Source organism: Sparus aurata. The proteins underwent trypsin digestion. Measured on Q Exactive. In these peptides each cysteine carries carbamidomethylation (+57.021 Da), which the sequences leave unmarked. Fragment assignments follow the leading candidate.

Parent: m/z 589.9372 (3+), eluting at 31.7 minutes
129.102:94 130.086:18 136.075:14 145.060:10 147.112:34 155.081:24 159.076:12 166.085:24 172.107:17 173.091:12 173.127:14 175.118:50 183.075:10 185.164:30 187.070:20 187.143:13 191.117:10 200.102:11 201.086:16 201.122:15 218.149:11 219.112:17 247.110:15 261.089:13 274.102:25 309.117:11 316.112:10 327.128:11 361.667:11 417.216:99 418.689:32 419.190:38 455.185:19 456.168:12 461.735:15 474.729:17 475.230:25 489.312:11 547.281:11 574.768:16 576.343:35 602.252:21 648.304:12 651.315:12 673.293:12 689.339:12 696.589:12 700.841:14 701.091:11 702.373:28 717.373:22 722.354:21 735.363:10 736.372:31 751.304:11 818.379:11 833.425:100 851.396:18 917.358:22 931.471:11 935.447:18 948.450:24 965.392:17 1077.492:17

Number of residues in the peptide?
The peptide has 16 residues.

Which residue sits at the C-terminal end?
Arginine, i.e. R.

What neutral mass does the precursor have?
Multiplying (m/z − 1.00728) by 3 gives a neutral mass of 1766.790 Da.

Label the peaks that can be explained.
* 175.118 = y1
* 489.312 = y4
* 576.343 = y5
* 736.372 = y6
* 833.425 = y7
* 417.216 = y7²⁺
* 948.450 = y8
* 474.729 = y8²⁺
* 1077.492 = y9
* 574.768 = y10²⁺
* 648.304 = y11²⁺
* 200.102 = b2
* 183.075 = b2-NH3
* 327.128 = b4-NH3
* 455.185 = b5-H2O
* 456.168 = b5-NH3
* 602.252 = b6-H2O
* 673.293 = b7-H2O
* 917.358 = b9-H2O
* 172.107 = a2
* 274.102 = internal SGE
* 316.112 = internal AED

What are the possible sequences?
QASGEFAEDPCSSVKR
Reliability: confident, 99%
Also possible: none